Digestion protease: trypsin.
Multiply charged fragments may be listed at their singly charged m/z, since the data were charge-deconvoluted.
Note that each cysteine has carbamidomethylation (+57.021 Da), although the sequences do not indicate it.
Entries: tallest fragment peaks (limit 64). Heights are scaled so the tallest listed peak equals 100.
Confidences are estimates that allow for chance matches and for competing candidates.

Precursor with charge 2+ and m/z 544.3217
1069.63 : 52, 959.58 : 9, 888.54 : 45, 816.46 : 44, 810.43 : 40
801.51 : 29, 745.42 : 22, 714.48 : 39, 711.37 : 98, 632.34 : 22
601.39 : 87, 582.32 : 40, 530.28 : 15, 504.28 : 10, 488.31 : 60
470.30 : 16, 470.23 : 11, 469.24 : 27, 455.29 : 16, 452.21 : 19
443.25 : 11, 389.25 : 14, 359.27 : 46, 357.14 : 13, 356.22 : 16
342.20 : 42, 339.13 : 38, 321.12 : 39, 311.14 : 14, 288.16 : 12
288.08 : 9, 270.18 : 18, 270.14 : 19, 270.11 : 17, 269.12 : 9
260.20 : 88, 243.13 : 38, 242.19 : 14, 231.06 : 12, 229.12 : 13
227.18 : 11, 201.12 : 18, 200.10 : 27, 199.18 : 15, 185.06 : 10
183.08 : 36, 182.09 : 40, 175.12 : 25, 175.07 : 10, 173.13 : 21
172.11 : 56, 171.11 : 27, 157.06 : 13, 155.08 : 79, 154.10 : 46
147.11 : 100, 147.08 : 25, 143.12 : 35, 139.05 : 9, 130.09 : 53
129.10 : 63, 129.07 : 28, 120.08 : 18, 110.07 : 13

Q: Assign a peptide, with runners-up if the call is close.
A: QASSLIEVLK (confidence 99%)

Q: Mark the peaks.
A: 129.10 [y1-H2O]; 130.09 [y1-NH3]; 147.08 [int(SS-CO)]; 147.11 [y1]; 157.06 [int(SS-H2O)]; 172.11 [a2]; 173.13 [int(SL-CO)]; 175.07 [int(SS)]; 182.09 [b2-H2O]; 183.08 [b2-NH3]; 199.18 [int(LI-CO)]; 200.10 [b2]; 201.12 [int(SL)]; 227.18 [int(LI)]; 229.12 [int(EV)]; 242.19 [y2-H2O]; 243.13 [int(IE)]; 260.20 [y2]; 269.12 [b3-H2O]; 270.11 [b3-NH3]; 270.14 [int(SSL-H2O)]; 288.16 [int(SSL)]; 342.20 [int(IEV)]; 357.14 [b4-NH3]; 359.27 [y3]; 443.25 [int(SLIE)]; 455.29 [int(LIEV)]; 469.24 [b5-H2O]; 470.30 [y4-H2O]; 488.31 [y4]; 582.32 [b6-H2O]; 601.39 [y5]; 711.37 [b7-H2O]; 714.48 [y6]; 801.51 [y7]; 810.43 [b8-H2O]; 888.54 [y8]; 959.58 [y9]

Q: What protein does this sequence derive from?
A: RNA helicase (SFRICE_013641, A0A2H1WQD8, Spodoptera frugiperda), residues 454 to 463 (not unique: other genes encoding it, 1).

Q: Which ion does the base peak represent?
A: mz=147.11; ion=y1; description=the last residue (K), charge 1+

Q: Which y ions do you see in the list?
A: y1, y2, y3, y4, y5, y6, y7, y8 and y9.

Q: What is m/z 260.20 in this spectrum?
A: m/z 260.20 corresponds to y2, i.e. the last 2 residues (LK), charge 1+.